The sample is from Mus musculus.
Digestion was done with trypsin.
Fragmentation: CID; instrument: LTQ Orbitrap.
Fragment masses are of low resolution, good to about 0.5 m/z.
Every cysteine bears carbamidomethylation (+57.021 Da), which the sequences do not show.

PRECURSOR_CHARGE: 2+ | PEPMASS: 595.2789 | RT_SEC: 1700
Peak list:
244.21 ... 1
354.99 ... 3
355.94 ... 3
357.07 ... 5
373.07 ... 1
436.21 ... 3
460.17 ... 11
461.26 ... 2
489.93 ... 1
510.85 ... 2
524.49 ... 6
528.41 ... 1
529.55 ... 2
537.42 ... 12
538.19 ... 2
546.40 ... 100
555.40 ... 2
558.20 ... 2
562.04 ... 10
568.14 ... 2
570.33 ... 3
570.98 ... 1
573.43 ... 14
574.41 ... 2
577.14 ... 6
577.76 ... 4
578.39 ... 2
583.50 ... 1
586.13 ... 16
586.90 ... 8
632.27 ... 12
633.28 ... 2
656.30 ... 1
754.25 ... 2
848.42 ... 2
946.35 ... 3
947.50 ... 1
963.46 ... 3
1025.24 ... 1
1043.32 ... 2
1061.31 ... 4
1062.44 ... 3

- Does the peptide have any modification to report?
  Yes. What should be reported: phosphorylation on S4.

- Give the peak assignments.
  436.21 y4, 632.27 y6 +PV, 946.35 y8 +FS(ph), 1061.31 y9 +D, 754.25 b6, 848.42 y8-98, 963.46 y9-98, 460.17 b4-98, 656.30 b6-98, 546.40 precursor-98^2, 586.13 precursor-18^2, 461.26 b4-98+i, 633.28 y6+i, 947.50 y8+i, 1062.44 y9+i

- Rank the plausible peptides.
  KDFS(ph)PVTTSK (prob. 0.99)

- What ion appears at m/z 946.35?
  Assignment for m/z 946.35: y8, i.e. the last 8 residues (FSPVTTSK), charge 1+.

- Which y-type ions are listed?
  y4, y6, y8 and y9.

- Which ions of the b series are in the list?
  b6.

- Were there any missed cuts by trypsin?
  missed=1; after K1.